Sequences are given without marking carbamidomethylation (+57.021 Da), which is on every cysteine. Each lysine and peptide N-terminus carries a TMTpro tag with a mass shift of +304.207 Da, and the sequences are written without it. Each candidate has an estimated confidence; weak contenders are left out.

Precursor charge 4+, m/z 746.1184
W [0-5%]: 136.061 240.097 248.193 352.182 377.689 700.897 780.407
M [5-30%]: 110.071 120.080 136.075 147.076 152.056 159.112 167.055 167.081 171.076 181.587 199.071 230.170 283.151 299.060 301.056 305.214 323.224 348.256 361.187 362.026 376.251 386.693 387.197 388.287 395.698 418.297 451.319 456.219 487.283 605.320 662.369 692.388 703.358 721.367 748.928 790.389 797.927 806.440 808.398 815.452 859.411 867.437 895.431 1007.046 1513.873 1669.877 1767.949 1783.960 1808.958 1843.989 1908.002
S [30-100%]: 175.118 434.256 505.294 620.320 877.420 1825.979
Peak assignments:
- y(1), 175.118
- y(3), 387.197
- b(1), 434.256
- b(2), 505.294
- b(3), 620.320
- b(4), 721.367
- b(5), 808.398
- b(6), 895.431
- y(4)-H3PO4, 456.219
- y(9)-H3PO4²⁺, 700.897
- y(10)-H3PO4, 1513.873
- b(2)-H2O, 487.283
- b(4)-H2O, 703.358
- b(5)-H2O, 790.389
- b(6)-H2O, 877.420
- a(5), 780.407
- a(6), 867.437
- whole tag, 305.214
Candidate: EADTSSVGGM[+15.9949]DIELNRKS[+79.9663]PDR
Match confidence: firm, 99%
Modifications: oxidation on M10 and phosphorylation on S18 | Monoisotopic mass: 2980.4458 Da | Error: -0.4 ppm | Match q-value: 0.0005 | From protein: Nibrin (Nbn, Q9R207) | Residues: 516-536 | Precursor neutral mass: 2980.444 Da

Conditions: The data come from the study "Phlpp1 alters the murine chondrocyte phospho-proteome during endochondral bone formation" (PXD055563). This sample is of Mus musculus origin. The sample: material: chondrocytes; extract: phosphopeptide enriched (Fe-NTA); fraction: 12. Digestion enzyme: trypsin. Data were collected on Orbitrap Fusion Lumos.